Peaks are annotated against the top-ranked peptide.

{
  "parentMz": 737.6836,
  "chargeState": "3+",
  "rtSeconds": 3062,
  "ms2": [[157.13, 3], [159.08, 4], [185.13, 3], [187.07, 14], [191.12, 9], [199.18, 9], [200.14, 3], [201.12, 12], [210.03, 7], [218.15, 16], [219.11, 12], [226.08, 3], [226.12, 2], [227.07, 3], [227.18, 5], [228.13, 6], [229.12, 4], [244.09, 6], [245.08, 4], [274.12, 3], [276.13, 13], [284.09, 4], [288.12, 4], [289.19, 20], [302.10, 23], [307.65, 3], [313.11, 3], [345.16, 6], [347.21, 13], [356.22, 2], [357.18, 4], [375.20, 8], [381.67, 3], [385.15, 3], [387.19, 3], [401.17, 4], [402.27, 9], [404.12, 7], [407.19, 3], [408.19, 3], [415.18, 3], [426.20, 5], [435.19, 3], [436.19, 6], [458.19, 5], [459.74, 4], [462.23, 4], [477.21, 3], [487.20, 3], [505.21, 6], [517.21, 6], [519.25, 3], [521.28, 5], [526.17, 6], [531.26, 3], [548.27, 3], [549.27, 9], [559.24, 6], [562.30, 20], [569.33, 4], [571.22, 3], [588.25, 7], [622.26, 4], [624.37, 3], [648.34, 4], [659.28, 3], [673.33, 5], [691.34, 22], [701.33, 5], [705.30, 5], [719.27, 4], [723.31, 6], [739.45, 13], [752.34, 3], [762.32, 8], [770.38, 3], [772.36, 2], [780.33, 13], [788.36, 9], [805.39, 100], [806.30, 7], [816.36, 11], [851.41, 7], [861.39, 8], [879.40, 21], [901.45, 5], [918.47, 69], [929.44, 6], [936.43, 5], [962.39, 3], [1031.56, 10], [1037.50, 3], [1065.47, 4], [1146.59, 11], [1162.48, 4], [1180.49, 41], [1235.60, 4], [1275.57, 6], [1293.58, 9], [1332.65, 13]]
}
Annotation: 805.39 y_7 | 918.47 y_8 | 1180.49 b_12 | 302.10 int GED | 691.34 y_6 | 879.40 b_9 | 562.30 y_5 | 289.19 y_3 | 218.15 y_2 | 187.07 int GE | 780.33 b_8 | 276.13 b_3 | 1332.65 y_12 | 347.21 a_4 | 201.12 y_2-NH3 | 219.11 b_2 | 1146.59 y_10 | 1031.56 y_9 | 1293.58 b_13 | 788.36 y_7-NH3 | 191.12 a_2 | 199.18 int II-CO | 402.27 y_4 | 861.39 b_9-H2O | 762.32 b_8-H2O | 375.20 b_4 | 404.12 int NEC[+57.0215] | 851.41 a_9 | 345.16 int C[+57.0215]LA | 244.09 int NE | 517.21 int INEC[+57.0215] | 723.31 b_7 | 1275.57 b_13-H2O | 228.13 int IN | 936.43 b_10 | 901.45 y_8-NH3 | 227.18 int II | 705.30 b_7-H2O | 673.33 y_6-H2O | 1162.48 b_12-H2O | 229.12 int DI | 159.08 int TG | 245.08 int ED | 1065.47 b_11 | 622.26 b_6 | 357.18 int INE | 462.23 b_5 | 284.09 int GED-H2O | 459.74 y_8++ | 401.17 int VGED | 185.13 int LA | 415.18 int GEDI | 157.13 int LA-CO | 200.14 y_2-H2O | 752.34 a_8 | 226.08 int NE-H2O | 274.12 int C[+57.0215]L | 227.07 int ED-H2O
Match: FAGVSC[+57.0215]TGVGEDIINEC[+57.0215]LAAK
Assignment confidence: firm
PTMs: carbamidomethylation on C6 and carbamidomethylation on C17
Chemical formula: C93H151N25O33S2
Intensity explained: 78%
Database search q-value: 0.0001
Organism: Synechocystis sp.

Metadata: organism=Synechocystis sp. PCC 6803 substr. GT-I. The study asks why oscillating transcription under day-night cycles does not translate into oscillating protein levels in cyanobacteria. Synechocystis sp. PCC 6803 was grown in a turbidostat photobioreactor under an artificial sinusoidal day-night light regime and sampled at five diurnal time points in duplicate. The runs are the shotgun proteomics layer of a transcriptome, translatome and proteome comparison. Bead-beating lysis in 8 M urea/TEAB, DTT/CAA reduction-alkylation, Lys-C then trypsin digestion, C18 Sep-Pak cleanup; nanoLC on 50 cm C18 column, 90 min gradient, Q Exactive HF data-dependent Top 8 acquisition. Experimental condition: strain: PCC 6803 substrain GT-I; material: cells; medium: BG-11; setting: turbidostat photobioreactor, artificial day-night light regime, 7% CO2. Enzymatic digestion was performed using trypsin. Measured on Q Exactive HF (HCD).